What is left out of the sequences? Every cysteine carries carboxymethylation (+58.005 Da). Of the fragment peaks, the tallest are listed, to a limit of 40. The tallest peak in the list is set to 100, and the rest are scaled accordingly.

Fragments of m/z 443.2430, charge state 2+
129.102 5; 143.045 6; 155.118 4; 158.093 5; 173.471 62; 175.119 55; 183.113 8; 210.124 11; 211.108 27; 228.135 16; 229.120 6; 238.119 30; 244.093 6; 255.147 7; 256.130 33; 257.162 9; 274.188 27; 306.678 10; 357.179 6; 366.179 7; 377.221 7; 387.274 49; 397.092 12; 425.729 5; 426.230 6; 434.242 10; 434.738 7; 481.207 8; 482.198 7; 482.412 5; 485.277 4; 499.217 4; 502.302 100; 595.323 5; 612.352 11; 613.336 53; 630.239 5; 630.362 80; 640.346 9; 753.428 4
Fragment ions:
  175.12 y1
  274.19 y2
  387.27 y3
  502.30 y4
  630.36 y5
  143.05 b1
  256.13 b2
  499.22 b4
  158.09 y1-NH3
  257.16 y2-NH3
  485.28 y4-NH3
  612.35 y5-H2O
  613.34 y5-NH3
  306.68 y5-H2O++
  238.12 b2-H2O
  366.18 b3-H2O
  481.21 b4-H2O
  228.14 a2
  434.24 precursor-H2O++
  434.74 precursor-NH3++
  229.12 internal-DL
  244.09 internal-QD
  357.18 internal-LQD
Possible peptides:
1. (fo)-NLQDLVR [80%]
Precursor neutral mass: 884.471 Da

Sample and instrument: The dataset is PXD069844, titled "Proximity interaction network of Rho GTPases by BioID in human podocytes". This sample is of Homo sapiens origin. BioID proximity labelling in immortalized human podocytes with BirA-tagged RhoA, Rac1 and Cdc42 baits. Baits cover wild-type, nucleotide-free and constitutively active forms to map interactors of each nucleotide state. Recorded for this sample: material: immortalized podocytes, streptavidin pulldown; treatment: BioID bait Cdc42; genotype: wild type. Protein digestion was performed with trypsin. MS instrument: Orbitrap Fusion.